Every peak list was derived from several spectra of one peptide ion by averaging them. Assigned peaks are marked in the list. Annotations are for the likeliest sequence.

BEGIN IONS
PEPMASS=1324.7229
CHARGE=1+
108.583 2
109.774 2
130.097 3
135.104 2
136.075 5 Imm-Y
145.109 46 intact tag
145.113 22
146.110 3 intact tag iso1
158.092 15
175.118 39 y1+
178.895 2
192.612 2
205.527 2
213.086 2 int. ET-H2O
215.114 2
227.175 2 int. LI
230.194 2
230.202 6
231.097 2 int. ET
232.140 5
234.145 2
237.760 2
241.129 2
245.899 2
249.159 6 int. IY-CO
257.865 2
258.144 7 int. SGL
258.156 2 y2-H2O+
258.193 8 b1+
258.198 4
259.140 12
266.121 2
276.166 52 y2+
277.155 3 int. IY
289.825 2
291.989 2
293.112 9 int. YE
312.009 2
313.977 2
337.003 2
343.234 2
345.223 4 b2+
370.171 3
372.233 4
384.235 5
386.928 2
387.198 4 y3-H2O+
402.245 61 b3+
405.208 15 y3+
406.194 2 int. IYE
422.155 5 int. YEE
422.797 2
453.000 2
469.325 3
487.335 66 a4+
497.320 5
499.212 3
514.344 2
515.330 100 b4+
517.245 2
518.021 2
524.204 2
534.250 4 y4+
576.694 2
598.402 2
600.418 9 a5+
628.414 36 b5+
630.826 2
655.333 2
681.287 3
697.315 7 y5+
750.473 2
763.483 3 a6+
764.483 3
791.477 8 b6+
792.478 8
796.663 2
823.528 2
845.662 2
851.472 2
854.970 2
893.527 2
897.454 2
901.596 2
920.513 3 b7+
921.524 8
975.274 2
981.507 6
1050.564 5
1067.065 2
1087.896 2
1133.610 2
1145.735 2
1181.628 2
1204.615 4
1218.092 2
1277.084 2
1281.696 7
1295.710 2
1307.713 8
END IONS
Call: [iTRAQ4plex]-ISGLIYEETR [high]
PTMs: an iTRAQ 4-plex tag on the N-terminus
Formula: C56[13C]3H97N14[15N]O19
Intensity explained: 69%

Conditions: Species sampled: Plasmodium falciparum. Fragmentation was done with HCD.